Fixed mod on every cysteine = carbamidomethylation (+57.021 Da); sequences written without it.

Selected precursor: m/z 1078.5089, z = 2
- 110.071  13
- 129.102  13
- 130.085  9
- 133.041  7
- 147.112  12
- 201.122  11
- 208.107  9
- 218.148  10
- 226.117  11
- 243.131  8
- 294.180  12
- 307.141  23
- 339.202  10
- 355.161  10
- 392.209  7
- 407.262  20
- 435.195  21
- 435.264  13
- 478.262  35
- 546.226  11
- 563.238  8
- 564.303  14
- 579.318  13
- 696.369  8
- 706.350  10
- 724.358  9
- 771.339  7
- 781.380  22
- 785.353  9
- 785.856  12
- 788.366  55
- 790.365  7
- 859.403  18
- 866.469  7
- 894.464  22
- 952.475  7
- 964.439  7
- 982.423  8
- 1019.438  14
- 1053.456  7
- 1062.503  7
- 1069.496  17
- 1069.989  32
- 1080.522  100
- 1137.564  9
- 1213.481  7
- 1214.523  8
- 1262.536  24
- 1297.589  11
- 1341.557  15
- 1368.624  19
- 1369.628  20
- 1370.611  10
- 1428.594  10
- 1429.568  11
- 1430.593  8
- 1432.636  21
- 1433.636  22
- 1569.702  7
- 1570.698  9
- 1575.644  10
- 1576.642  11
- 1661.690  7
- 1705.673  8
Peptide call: DISGLTHGIGWCAPQQGACK, 99%
Calculated monoisotopic mass: 2154.9939 Da | Mass error: +4.3 ppm | Intensity explained: 56% | Precursor neutral mass: 2155.003 Da
Assignments:
ion	m/z
imm H	110.071
y1-H2O+	129.102
y1-NH3+	130.085
imm C(cam)	133.041
y1+	147.112
a2+	201.122
int(PQ)	226.117
y2+	307.141
b4-H2O+	355.161
y4+	435.195
y5-NH3+	546.226
b7-H2O+	706.350
b7+	724.358
y7-NH3+	771.339
b8+	781.380
y14++	785.353
y14++ isotope	785.856
y7+	788.366
y8+	859.403
a9+	866.469
b9+	894.464
y18++	964.439
y9+	1019.438
prec-H2O++	1069.496
prec-NH3++	1069.989
b11+	1137.564
y11+	1262.536
b12+	1297.589
b13+	1368.624
b13+ isotope	1369.628
y13+	1432.636
y13+ isotope	1433.636
y14+	1569.702
y14+ isotope	1570.698

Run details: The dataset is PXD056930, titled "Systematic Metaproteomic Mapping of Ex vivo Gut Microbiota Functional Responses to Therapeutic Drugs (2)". Experimental condition: organism: human gut metagenome; material: feces (ex vivo cultured gut microbiota). Proteins were cut into peptides with trypsin. Instrument used: Orbitrap Exploris 480. Fragmentation used: HCD.